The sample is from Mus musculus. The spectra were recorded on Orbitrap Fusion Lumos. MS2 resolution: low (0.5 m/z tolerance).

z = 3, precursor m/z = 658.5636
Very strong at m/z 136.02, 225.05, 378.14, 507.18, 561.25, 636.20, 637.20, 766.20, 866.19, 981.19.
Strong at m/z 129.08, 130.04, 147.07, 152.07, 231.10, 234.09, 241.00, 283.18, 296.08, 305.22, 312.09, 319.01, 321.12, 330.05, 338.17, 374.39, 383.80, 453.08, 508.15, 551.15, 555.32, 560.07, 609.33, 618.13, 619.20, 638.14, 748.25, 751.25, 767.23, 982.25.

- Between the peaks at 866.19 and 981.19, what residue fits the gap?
  For a gap of 115.00, the match is aspartate (D), with residue mass 115.03.

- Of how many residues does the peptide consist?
  It contains 17 residues.

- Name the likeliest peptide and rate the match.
  HSLDS[+79.9663]DEEDDDEEGSSK (98%)

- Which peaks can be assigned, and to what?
  637.20: b6-98, 766.20: b7-98, 378.14: y4, 636.20: y6, 981.19: y9, 866.19: y8, 225.05: b2, 507.18: y5, 638.14: b6-98 isotope, 751.25: y7, 453.08: b4, 338.17: b3, 129.08: y1-18, 234.09: y2, 982.25: y9 isotope, 767.23: b7-98 isotope, 147.07: y1, 321.12: y3, 383.80: b7-98^2

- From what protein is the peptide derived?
  CD2 antigen cytoplasmic tail-binding protein 2 (Cd2bp2, Q9CWK3), residues 45 to 61.

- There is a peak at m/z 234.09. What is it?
  Ion y2 is the peak at m/z 234.09: the last 2 residues (SK), charge 1+.